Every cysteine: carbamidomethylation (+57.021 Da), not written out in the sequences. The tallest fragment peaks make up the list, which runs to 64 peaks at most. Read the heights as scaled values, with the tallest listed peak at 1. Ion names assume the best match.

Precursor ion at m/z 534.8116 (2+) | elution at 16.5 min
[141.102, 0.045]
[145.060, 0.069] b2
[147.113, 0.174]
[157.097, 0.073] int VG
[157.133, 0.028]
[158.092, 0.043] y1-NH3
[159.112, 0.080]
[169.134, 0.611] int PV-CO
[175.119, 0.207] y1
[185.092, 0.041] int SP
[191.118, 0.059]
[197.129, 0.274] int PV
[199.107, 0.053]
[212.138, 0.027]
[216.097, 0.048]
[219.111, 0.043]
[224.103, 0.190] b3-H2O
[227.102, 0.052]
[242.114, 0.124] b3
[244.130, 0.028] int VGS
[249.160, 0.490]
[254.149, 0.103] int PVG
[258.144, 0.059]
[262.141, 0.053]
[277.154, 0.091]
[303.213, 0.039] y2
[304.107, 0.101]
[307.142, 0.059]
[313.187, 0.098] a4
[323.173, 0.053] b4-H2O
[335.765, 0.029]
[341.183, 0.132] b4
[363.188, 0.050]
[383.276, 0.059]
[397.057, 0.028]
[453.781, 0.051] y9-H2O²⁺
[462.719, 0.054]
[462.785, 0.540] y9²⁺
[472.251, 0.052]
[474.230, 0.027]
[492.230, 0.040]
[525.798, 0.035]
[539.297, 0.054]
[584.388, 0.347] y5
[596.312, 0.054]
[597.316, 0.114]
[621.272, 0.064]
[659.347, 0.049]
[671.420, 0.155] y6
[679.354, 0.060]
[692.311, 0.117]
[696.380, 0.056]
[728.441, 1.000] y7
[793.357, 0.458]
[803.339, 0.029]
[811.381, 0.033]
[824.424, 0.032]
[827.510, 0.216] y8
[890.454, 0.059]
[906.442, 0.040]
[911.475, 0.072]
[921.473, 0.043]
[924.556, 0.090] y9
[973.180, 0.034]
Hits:
- GSPVGSPALKR	99%
Modifications: none
Mass error: -0.1 ppm
Explained intensity: 58%
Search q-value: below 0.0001
Protein: FRAS1-related extracellular matrix protein 2 (FREM2, F1MFH3)
Protein's organism: Bos taurus
Precursor neutral mass: 1067.609 Da
Residues the ladder does not order: G1-S2, P7-L9
Probably mixed in: YLTAEETDK/2 at m/z 535.26, with 147.113 is y1 | 262.141 is y2 | 277.154 is b2 | 363.188 is y3 | 492.230 is y4 | 621.272 is y5 | 692.311 is y6 | 793.357 is y7 | 906.442 is y8

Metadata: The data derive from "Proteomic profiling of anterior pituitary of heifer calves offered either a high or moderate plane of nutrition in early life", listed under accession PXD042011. This one is from Bos taurus. Experimental condition: material: anterior pituitary; time: 21 weeks of age. Proteolysis: trypsin. Run on Q Exactive HF, fragmented with HCD.